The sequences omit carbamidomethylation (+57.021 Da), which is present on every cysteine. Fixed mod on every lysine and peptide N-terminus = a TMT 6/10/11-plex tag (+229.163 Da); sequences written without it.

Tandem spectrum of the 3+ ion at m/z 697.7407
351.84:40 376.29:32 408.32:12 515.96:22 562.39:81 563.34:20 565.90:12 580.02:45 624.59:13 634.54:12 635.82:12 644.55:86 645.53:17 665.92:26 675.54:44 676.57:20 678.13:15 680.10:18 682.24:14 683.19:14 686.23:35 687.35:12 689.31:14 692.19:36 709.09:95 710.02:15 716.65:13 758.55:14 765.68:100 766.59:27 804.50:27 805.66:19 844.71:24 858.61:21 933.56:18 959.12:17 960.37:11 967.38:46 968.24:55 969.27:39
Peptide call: KDITNQEELWK (tentative, 50%) or KDITNQEEIWK (tentative, 50%)
Precursor neutral mass: 2090.200 Da
Peaks accounted for (first sequence): 351.84: b_2++, 376.29: y_1, 408.32: b_3++, 515.96: b_5++, 562.39: y_2, 563.34: y_2 isotope, 580.02: b_6++, 644.55: b_7++, 675.54: y_3, 676.57: y_3 isotope, 709.09: b_8++, 765.68: b_9++, 804.50: y_4, 858.61: b_10++, 933.56: y_5

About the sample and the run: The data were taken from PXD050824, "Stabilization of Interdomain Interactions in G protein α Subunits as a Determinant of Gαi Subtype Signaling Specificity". The sample comes from Homo sapiens. Enzyme: trypsin. The spectra come from Orbitrap Fusion, and fragmentation was by CID. Fragment masses are of low resolution, good to about 0.5 m/z.